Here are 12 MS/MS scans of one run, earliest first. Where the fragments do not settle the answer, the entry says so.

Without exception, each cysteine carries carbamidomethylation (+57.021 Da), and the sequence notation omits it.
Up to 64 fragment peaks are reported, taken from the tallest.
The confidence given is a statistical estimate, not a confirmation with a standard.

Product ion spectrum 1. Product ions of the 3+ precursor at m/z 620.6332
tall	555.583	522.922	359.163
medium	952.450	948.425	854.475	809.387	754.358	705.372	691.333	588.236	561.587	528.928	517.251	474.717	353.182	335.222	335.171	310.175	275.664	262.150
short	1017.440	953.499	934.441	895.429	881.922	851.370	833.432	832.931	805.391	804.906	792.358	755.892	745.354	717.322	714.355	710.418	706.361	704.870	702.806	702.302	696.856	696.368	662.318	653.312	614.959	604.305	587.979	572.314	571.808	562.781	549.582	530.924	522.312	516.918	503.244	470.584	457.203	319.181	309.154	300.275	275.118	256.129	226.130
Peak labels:
m/z 335.222: y3 +PSK(+4.03)
m/z 895.429: y8
m/z 952.450: y9 +G
m/z 662.318: y13(2+)
m/z 754.358: y15(2+) +PS
m/z 881.922: y18(2+) +GPT
m/z 353.182: b4
m/z 809.387: b9
m/z 710.418: y7-H3PO4
m/z 854.475: y9-H3PO4
m/z 934.441: y9-H2O
m/z 653.312: y13-H2O(2+)
m/z 705.372: y15-H3PO4(2+)
m/z 745.354: y15-H2O(2+)
m/z 755.892: y16-H3PO4(2+)
m/z 832.931: y18-H3PO4(2+)
m/z 335.171: b4-H2O
m/z 792.358: b9-NH3
m/z 714.355: b16-H3PO4(2+)
m/z 587.979: precursor-H3PO4(3+)
m/z 614.959: precursor-NH3(3+)
m/z 256.129: internal GPT
m/z 457.203: internal PSGTN
m/z 833.432: y18-H3PO4(2+) M+1
Candidate: PGPTPSGTNVGSSGR(+6.02)S(+79.97)PSK(+4.03) (85%); PGPTPSGTNVGSS(+79.97)GR(+6.02)SPSK(+4.03) (10%)
Too few site-determining ions to place the modification firmly.
Precursor error: -2.2 ppm; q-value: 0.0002

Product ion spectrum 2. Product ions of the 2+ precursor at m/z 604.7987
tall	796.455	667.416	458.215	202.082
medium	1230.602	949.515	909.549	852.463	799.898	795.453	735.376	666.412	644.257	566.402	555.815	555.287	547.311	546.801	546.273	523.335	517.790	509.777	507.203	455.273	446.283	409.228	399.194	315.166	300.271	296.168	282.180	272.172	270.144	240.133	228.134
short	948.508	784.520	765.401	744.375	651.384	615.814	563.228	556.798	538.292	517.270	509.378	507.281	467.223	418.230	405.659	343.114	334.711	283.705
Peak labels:
m/z 296.168: y2 +DR(+6.02)
m/z 765.401: y6
m/z 202.082: b2 +SN
m/z 315.166: b3 +L
m/z 667.416: y6-H3PO4
m/z 796.455: y7-H3PO4
m/z 909.549: y8-H3PO4
m/z 455.273: y8-H3PO4(2+)
m/z 555.815: precursor-H3PO4(2+)
Candidate: SNLEGS(+79.97)LK(+4.03)DR(+6.02) (55%)

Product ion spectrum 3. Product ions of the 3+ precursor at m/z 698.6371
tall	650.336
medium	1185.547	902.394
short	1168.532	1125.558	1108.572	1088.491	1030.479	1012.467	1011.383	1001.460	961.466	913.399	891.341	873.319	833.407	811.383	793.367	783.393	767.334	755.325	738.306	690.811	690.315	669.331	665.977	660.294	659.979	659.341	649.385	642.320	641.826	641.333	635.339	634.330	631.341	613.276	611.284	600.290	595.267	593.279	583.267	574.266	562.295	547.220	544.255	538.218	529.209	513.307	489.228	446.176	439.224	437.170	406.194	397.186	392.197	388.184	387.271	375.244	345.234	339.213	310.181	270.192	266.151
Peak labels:
m/z 310.181: y2 +ER(+6.02)
m/z 439.224: y3 +E
m/z 755.325: y6 +NSD
m/z 902.394: y7 +F
m/z 1001.460: y8 +V
m/z 1088.491: y9 +S
m/z 1185.547: y10 +P
m/z 593.279: y10(2+)
m/z 544.255: b4
m/z 547.220: b9(2+)
m/z 613.276: b5-H3PO4
m/z 811.383: b7-H3PO4
m/z 891.341: b7-H2O
m/z 406.194: b7-H3PO4(2+)
m/z 446.176: b7-H2O(2+)
m/z 538.218: b9-H2O(2+)
m/z 665.977: precursor-H3PO4(3+)
Candidate: ER(+6.02)DHS(+79.97)PTPSVFNSDEER(+6.02) (95%); ER(+6.02)DHSPT(+79.97)PSVFNSDEER(+6.02) (5%)
Too few site-determining ions to place the modification firmly.
Precursor error: +0.2 ppm; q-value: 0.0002

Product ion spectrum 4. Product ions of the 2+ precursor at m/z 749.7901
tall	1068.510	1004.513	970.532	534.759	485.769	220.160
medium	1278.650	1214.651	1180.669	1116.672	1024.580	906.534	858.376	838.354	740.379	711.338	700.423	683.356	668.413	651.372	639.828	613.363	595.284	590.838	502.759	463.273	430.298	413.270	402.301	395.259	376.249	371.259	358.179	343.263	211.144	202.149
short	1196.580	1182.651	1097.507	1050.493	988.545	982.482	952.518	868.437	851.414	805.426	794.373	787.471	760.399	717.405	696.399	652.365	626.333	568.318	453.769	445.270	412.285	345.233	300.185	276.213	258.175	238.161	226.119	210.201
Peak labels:
m/z 238.161: y2 +GR(+6.02)
m/z 838.354: y8
m/z 463.273: y5-H3PO4
m/z 626.333: y6-H3PO4
m/z 683.356: y7-H3PO4
m/z 740.379: y8-H3PO4
m/z 868.437: y9-H3PO4
m/z 982.482: y10-H3PO4
m/z 1097.507: y11-H3PO4
Candidate: DGMDNQGGYGS(+79.97)VGR(+6.02) (25%)

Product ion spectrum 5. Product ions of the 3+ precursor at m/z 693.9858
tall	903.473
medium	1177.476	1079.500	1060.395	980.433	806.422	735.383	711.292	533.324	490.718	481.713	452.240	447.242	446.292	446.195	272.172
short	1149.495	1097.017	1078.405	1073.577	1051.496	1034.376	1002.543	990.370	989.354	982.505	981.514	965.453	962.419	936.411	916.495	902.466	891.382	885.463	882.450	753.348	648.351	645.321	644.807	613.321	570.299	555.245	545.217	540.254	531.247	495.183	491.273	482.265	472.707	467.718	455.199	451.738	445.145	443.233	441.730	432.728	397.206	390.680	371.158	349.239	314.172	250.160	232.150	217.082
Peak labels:
m/z 349.239: y3 +PTK(+4.03)
m/z 446.292: y4 +P
m/z 533.324: y5 +S
m/z 648.351: y6 +D
m/z 735.383: y7 +S
m/z 806.422: y8 +A
m/z 903.473: y9 +P
m/z 452.240: y9(2+)
m/z 1002.543: y10 +V
m/z 1073.577: y11 +A
m/z 250.160: b2 +R(+6.02)S
m/z 545.217: b4 +S(+79.97)Q
m/z 1078.405: b9
m/z 1177.476: b10 +V
m/z 885.463: y9-H2O
m/z 443.233: y9-H2O(2+)
m/z 232.150: b2-H2O
m/z 447.242: b4-H3PO4
m/z 711.292: b6-H3PO4
m/z 989.354: b8-H2O
m/z 455.199: b8-H3PO4(2+)
m/z 495.183: b8-H2O(2+)
m/z 980.433: b9-H3PO4
m/z 1060.395: b9-H2O
m/z 490.718: b9-H3PO4(2+)
m/z 1079.500: b10-H3PO4
m/z 540.254: b10-H3PO4(2+)
m/z 371.158: internal PASD
m/z 555.245: internal PASDSP
Candidate: R(+6.02)SS(+79.97)QPS(+79.97)PTAVPASDSPPTK(+4.03) (55%); R(+6.02)S(+79.97)SQPS(+79.97)PTAVPASDSPPTK(+4.03) (45%)
Too few site-determining ions to place the modification firmly.

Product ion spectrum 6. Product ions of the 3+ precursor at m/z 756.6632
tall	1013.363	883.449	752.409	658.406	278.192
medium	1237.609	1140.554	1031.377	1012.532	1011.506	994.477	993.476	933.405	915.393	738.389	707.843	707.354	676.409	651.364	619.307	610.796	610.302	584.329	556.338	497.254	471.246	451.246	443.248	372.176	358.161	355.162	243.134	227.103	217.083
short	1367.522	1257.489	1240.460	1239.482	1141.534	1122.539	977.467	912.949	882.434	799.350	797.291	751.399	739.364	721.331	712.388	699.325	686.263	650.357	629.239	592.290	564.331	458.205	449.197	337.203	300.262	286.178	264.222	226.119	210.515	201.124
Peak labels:
m/z 337.203: y3 +GEK(+4.03)
m/z 451.246: y4 +N
m/z 564.331: y5 +I
m/z 651.364: y6 +S
m/z 752.409: y7 +T
m/z 883.449: y8 +M
m/z 1011.506: y9 +Q
m/z 1140.554: y10 +E
m/z 1237.609: y11 +P
m/z 619.307: y11(2+)
m/z 217.083: b2 +ES
m/z 1031.377: b9
m/z 1257.489: b11 +PE
m/z 629.239: b11(2+)
m/z 994.477: y9-NH3
m/z 497.254: y9-H2O(2+)
m/z 1122.539: y10-H2O
m/z 610.302: y11-H2O(2+)
m/z 610.796: y11-NH3(2+)
m/z 912.949: y17-H3PO4(2+)
m/z 977.467: y18-H3PO4(2+)
m/z 721.331: b7-H3PO4
m/z 1013.363: b9-H2O
m/z 1239.482: b11-H2O
m/z 1240.460: b11-NH3
m/z 1367.522: b12-H2O
m/z 201.124: internal SI
m/z 227.103: internal PE
m/z 355.162: internal PEQ
Candidate: ESEGSR(+6.02)S(+79.97)PDPEQMTSINGEK(+4.03) (70%); ESEGS(+79.97)R(+6.02)SPDPEQMTSINGEK(+4.03) (30%)
Too few site-determining ions to place the modification firmly.

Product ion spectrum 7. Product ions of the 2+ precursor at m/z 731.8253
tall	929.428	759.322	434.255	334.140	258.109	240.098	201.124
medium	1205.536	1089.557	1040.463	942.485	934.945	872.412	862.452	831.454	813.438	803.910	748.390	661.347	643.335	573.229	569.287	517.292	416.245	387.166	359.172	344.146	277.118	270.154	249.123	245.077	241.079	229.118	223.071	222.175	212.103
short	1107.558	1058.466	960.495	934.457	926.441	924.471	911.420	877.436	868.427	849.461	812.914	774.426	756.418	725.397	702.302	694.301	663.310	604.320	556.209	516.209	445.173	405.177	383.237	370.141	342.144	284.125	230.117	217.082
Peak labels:
m/z 222.175: y2 +AK(+4.03)
m/z 434.255: y4 +PD
m/z 702.302: y6 +ST(+79.97)
m/z 759.322: y7 +G
m/z 872.412: y8 +L
m/z 929.428: y9 +G
m/z 1058.466: y10 +E
m/z 1205.536: y11 +F
m/z 258.109: b2 +EQ
m/z 405.177: b3 +F
m/z 416.245: y4-H2O
m/z 517.292: y5-H3PO4
m/z 604.320: y6-H3PO4
m/z 661.347: y7-H3PO4
m/z 774.426: y8-H3PO4
m/z 831.454: y9-H3PO4
m/z 911.420: y9-H2O
m/z 960.495: y10-H3PO4
m/z 1040.463: y10-H2O
m/z 1107.558: y11-H3PO4
m/z 240.098: b2-H2O
m/z 241.079: b2-NH3
m/z 387.166: b3-H2O
m/z 516.209: b4-H2O
m/z 573.229: b5-H2O
m/z 249.123: internal FE-CO
m/z 277.118: internal FE
m/z 284.125: internal PDA
m/z 334.140: internal FEG
Candidate: EQFEGLGST(+79.97)PDAK(+4.03) (80%); EQFEGLGS(+79.97)TPDAK(+4.03) (20%)
Too few site-determining ions to place the modification firmly.

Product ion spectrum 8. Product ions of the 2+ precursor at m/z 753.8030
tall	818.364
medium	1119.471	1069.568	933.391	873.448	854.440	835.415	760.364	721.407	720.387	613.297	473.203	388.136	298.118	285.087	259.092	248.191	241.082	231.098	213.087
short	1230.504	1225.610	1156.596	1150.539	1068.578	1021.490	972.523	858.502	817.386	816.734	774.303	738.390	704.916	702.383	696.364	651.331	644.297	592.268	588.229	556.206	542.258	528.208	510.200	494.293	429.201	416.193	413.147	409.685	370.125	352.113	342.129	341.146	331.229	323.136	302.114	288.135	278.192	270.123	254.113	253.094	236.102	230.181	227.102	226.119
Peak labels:
m/z 248.191: y2 +PK(+4.03)
m/z 429.201: y3 +T(+79.97)
m/z 592.268: y4 +Y
m/z 818.364: y6 +PE
m/z 409.685: y6(2+)
m/z 933.391: y7 +D
m/z 1119.471: y8 +W
m/z 259.092: b2 +EE
m/z 388.136: b3 +E
m/z 230.181: y2-H2O
m/z 331.229: y3-H3PO4
m/z 494.293: y4-H3PO4
m/z 720.387: y6-H3PO4
m/z 835.415: y7-H3PO4
m/z 1021.490: y8-H3PO4
m/z 1150.539: y9-H3PO4
m/z 1230.504: y9-H2O
m/z 241.082: b2-H2O
m/z 370.125: b3-H2O
m/z 556.206: b4-H2O
m/z 231.098: a2
m/z 213.087: internal DP
m/z 227.102: internal PE
m/z 302.114: internal WD
m/z 342.129: internal DPE
m/z 528.208: internal EWDP
Candidate: EEEWDPEYT(+79.97)PK(+4.03) (99%)
Precursor error: +0.9 ppm; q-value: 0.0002

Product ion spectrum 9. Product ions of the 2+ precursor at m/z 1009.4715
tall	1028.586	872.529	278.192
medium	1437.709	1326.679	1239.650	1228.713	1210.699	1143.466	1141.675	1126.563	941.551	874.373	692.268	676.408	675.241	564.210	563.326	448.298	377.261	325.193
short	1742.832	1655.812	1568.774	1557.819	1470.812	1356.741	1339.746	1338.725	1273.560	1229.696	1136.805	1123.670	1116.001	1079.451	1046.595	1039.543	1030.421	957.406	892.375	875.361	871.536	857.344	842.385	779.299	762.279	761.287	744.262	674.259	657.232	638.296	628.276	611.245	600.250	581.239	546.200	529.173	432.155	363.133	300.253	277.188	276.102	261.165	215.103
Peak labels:
m/z 278.192: y2 +PR(+6.02)
m/z 377.261: y3 +V
m/z 448.298: y4 +A
m/z 563.326: y5 +D
m/z 676.408: y6 +L
m/z 872.529: y8 +PV
m/z 1126.563: y10 +SS(+79.97)
m/z 1239.650: y11 +I
m/z 1326.679: y12 +S
m/z 1568.774: y14 +NQ
m/z 1655.812: y15 +S
m/z 1742.832: y16 +S
m/z 276.102: b3 +AGM(+15.99)
m/z 363.133: b4 +S
m/z 564.210: b6 +SN
m/z 692.268: b7 +Q
m/z 779.299: b8 +S
m/z 892.375: b9 +I
m/z 261.165: y2-NH3
m/z 941.551: y9-H3PO4
m/z 1028.586: y10-H3PO4
m/z 1141.675: y11-H3PO4
m/z 1437.709: y13-NH3
m/z 1470.812: y14-H3PO4
m/z 432.155: b5-H2O
m/z 546.200: b6-H2O
m/z 674.259: b7-H2O
m/z 675.241: b7-NH3
m/z 761.287: b8-H2O
m/z 762.279: b8-NH3
m/z 874.373: b9-H2O
m/z 875.361: b9-NH3
Candidate: AGM(+15.99)SSNQSISS(+79.97)PVLDAVPR(+6.02) (99%)
Precursor error: +0.1 ppm; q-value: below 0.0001

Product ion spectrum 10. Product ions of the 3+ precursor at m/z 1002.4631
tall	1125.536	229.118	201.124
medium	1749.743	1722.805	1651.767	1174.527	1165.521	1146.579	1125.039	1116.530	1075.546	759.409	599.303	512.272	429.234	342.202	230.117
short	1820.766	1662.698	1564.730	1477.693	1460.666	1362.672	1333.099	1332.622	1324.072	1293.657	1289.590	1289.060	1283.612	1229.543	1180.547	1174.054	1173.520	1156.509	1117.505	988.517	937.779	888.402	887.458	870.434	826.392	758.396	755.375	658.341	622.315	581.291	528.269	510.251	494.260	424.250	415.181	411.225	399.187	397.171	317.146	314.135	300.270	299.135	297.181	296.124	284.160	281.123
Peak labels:
m/z 424.250: y3 +SWK(+4.03)
m/z 759.409: y6 +PTH
m/z 887.458: y7 +Q
m/z 988.517: y8 +T
m/z 1075.546: y9 +S
m/z 1146.579: y10 +A
m/z 1293.657: y11 +F
m/z 1460.666: y12 +S(+79.97)
m/z 1662.698: y14 +SD
m/z 1749.743: y15 +S
m/z 1820.766: y16 +A
m/z 1174.527: y21(2+)
m/z 1289.060: y23(2+) +TQ
m/z 229.118: b2 +DL
m/z 342.202: b3 +L
m/z 429.234: b4 +S
m/z 658.341: b6 +TQ
m/z 870.434: y7-NH3
m/z 1362.672: y12-H3PO4
m/z 1477.693: y13-H3PO4
m/z 1564.730: y14-H3PO4
m/z 1651.767: y15-H3PO4
m/z 826.392: y15-H3PO4(2+)
m/z 1722.805: y16-H3PO4
m/z 1125.536: y21-H3PO4(2+)
m/z 1165.521: y21-H2O(2+)
m/z 1229.543: y22-H2O(2+)
m/z 1283.612: y24-H3PO4(2+)
m/z 1324.072: y24-NH3(2+)
m/z 411.225: b4-H2O
m/z 512.272: b5-H2O
m/z 201.124: a2
m/z 296.124: internal PSE-H2O
m/z 299.135: internal STQ-H2O
m/z 314.135: internal PSE
m/z 317.146: internal STQ
m/z 415.181: internal PSET
m/z 528.269: internal PSETL
m/z 599.303: internal PSETLA
Candidate: DLLSTQPSETLASSDS(+79.97)FASTQPTHSWK(+4.03) (90%); DLLSTQPSETLASS(+79.97)DSFASTQPTHSWK(+4.03) (5%)
Too few site-determining ions to place the modification firmly.
Precursor error: +1.1 ppm; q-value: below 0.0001

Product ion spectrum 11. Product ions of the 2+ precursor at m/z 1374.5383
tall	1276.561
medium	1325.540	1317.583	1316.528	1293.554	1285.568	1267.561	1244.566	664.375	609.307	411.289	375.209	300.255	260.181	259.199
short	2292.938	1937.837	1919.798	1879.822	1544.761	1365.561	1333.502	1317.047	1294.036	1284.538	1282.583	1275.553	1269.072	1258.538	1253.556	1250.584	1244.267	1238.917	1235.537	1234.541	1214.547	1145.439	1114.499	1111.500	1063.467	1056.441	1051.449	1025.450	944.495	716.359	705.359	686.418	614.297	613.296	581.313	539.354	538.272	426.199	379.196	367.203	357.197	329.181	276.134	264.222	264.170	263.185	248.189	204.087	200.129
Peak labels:
m/z 264.222: y2 +IK(+4.03)
m/z 411.289: y3 +F
m/z 539.354: y4 +Q
m/z 686.418: y5 +F
m/z 944.495: y7 +EE
m/z 260.181: b2 +R(+6.02)P
m/z 375.209: b3 +D
m/z 538.272: b4 +Y
m/z 609.307: b5 +A
m/z 357.197: b3-H2O
m/z 1051.449: b9-H3PO4
m/z 1333.502: b11-H3PO4
m/z 581.313: a5
m/z 1325.540: precursor-H3PO4(2+)
Candidate: R(+6.02)PDYAPM(+15.99)ES(+79.97)S(+79.97)DEEDEEFQFIK(+4.03) (99%)
Precursor error: -0.4 ppm; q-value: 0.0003

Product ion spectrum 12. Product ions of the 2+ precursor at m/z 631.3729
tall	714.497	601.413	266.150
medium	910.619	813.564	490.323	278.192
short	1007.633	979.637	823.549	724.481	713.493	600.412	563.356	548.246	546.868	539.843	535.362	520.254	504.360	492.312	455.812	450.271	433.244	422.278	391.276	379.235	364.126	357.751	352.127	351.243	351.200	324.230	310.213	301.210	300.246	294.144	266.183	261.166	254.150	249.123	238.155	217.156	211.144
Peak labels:
m/z 278.192: y2 +PR(+6.02)
m/z 391.276: y3 +I
m/z 504.360: y4 +L
m/z 601.413: y5 +P
m/z 301.210: y5(2+)
m/z 714.497: y6 +I
m/z 357.751: y6(2+)
m/z 813.564: y7 +V
m/z 910.619: y8 +P
m/z 455.812: y8(2+)
m/z 352.127: b3 +ALS(+79.97)
m/z 548.246: b5 +PV
m/z 261.166: y2-NH3
m/z 979.637: y9-H3PO4
m/z 490.323: y9-H3PO4(2+)
m/z 546.868: y10-H3PO4(2+)
m/z 254.150: b3-H3PO4
m/z 351.200: b4-H3PO4
m/z 450.271: b5-H3PO4
m/z 563.356: b6-H3PO4
m/z 520.254: a5
m/z 211.144: internal IP
m/z 310.213: internal PVI
m/z 324.230: internal IPL
m/z 364.126: internal S(+79.97)PV
Candidate: ALS(+79.97)PVIPLIPR(+6.02) (99%)
Precursor error: +0.8 ppm; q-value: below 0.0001

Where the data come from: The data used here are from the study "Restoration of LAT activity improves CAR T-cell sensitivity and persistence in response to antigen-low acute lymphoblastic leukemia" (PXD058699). Taxonomy: Homo sapiens. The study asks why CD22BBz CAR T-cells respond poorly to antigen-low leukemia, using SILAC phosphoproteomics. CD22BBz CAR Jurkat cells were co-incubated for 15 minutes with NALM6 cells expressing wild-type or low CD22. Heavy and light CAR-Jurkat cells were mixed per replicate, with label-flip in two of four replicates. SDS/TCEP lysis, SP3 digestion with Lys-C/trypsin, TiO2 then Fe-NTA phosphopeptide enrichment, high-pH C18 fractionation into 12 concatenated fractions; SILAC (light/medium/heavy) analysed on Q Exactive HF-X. The sample: strain: Jurkat (CD22BBz CAR clone) co-incubated with NALM6; material: cells; time: 15 min co-incubation; extract: phosphopeptides (TiO2 and Fe-NTA enrichment); fraction: high pH fraction 5. Digestion enzyme: trypsin. Peptides were fragmented with HCD and the spectra were recorded on Q Exactive HF-X.